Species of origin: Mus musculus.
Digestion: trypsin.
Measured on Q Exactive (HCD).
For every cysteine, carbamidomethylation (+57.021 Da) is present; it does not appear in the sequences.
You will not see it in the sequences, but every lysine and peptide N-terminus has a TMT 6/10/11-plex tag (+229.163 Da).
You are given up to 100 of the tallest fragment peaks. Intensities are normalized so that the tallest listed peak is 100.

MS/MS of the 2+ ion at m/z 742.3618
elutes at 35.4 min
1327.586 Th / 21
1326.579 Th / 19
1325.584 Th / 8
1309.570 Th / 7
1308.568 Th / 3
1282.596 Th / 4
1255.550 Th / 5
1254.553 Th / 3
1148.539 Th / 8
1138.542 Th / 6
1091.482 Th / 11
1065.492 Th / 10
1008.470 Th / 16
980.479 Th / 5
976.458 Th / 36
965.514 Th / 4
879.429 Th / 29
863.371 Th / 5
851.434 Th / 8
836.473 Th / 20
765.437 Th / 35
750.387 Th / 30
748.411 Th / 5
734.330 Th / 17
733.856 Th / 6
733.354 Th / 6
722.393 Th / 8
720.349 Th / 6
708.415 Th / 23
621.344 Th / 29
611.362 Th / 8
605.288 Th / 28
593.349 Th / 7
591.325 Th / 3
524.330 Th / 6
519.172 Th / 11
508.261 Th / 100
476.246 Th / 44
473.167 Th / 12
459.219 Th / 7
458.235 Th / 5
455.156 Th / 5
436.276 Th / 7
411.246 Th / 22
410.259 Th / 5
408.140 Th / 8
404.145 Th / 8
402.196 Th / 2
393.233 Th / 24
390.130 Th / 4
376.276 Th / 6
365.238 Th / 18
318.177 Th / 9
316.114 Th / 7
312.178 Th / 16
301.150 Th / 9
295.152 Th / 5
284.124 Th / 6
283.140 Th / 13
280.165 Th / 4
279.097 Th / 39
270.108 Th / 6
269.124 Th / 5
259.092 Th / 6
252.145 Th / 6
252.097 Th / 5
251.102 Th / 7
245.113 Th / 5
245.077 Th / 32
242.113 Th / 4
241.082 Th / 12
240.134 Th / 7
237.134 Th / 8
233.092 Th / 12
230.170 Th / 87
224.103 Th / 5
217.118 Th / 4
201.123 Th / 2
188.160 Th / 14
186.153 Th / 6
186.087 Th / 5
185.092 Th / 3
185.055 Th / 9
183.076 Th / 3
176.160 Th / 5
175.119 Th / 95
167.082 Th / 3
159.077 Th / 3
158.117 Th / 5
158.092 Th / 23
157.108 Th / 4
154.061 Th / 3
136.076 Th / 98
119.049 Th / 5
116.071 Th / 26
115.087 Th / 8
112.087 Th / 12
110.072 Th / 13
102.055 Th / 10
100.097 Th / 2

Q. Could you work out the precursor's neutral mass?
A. (m/z − 1.00728) × 2 = 1482.709 Da.

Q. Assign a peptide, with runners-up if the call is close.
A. YDIEEEGTE[Methyl]R, probability 90%

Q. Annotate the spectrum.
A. [(175.119, "y1"), (318.177, "y2"), (476.246, "y4"), (605.288, "y5"), (734.330, "y6"), (863.371, "y7"), (976.458, "y8"), (1091.482, "y9"), (393.233, "b1"), (508.261, "b2"), (621.344, "b3"), (750.387, "b4"), (879.429, "b5"), (1008.470, "b6"), (1065.492, "b7"), (157.108, "y1-H2O"), (158.092, "y1-NH3"), (301.150, "y2-NH3"), (402.196, "y3-NH3"), (458.235, "y4-H2O"), (459.219, "y4-NH3"), (1148.539, "b8-H2O"), (365.238, "a1"), (593.349, "a3"), (722.393, "a4"), (851.434, "a5"), (980.479, "a6"), (733.354, "prec-H2O++"), (159.077, "int GT"), (217.118, "int TE[Methyl]-CO"), (241.082, "int EE-H2O"), (245.113, "int TE[Methyl]"), (259.092, "int EE"), (316.114, "int EEG"), (102.055, "imm(E)"), (112.087, "imm(R-NH3)"), (136.076, "imm(Y)"), (230.170, "cleaved tag"), (733.856, "prec-H2O++ 13C")]

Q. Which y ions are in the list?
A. y1, y2, y4, y5, y6, y7, y8 and y9.

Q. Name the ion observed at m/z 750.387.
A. At m/z 750.387: b4, corresponding to the first 4 residues (YDIE), charge 1+.

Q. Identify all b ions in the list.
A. b1, b2, b3, b4, b5, b6 and b7.

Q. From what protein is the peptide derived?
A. Obscurin (Obscn, A2AAJ9), residues 376 to 385.